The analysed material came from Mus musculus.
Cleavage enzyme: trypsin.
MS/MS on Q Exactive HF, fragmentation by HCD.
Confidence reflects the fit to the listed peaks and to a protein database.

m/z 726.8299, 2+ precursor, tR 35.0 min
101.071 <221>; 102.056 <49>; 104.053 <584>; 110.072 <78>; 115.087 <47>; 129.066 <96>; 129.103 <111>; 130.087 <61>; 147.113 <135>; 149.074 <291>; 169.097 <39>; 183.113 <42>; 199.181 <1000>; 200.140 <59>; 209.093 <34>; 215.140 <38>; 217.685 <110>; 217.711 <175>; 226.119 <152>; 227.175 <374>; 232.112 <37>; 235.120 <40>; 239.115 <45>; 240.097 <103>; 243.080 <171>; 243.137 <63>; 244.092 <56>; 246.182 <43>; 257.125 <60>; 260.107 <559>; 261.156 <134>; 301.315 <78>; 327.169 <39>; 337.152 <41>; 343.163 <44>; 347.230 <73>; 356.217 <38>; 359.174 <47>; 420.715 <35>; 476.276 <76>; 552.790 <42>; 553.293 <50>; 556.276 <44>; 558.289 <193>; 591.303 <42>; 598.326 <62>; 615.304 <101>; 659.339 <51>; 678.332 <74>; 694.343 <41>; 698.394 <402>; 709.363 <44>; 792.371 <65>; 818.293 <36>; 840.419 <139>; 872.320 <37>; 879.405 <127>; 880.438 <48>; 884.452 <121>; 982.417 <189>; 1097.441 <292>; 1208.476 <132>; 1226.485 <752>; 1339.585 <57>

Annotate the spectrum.
ion	m/z
imm. E	102.056
y1-H2O	129.103
y1-NH3	130.087
y1	147.113
a2	199.181
b2	227.175
y2	246.182
y3	347.230
b3	356.217
y4	476.276
y5	591.303
y6	678.332
y7	792.371
y8	879.405
y9	982.417
y10	1097.441
y11-H2O	1208.476
y11	1226.485

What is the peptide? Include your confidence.
IIEDCSNSDETVK
How sure: near certain, 99%
Other candidates: none

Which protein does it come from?
Ubiquitin carboxyl-terminal hydrolase 9X (Usp9x, P70398), residues 2289 to 2301.

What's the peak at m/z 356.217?
What appears at m/z 356.217 is b3, namely the first 3 residues (IIE), charge 1+.

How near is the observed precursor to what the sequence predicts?
The theoretical value, m/z 726.8298, yields a relative error of +0.2 ppm.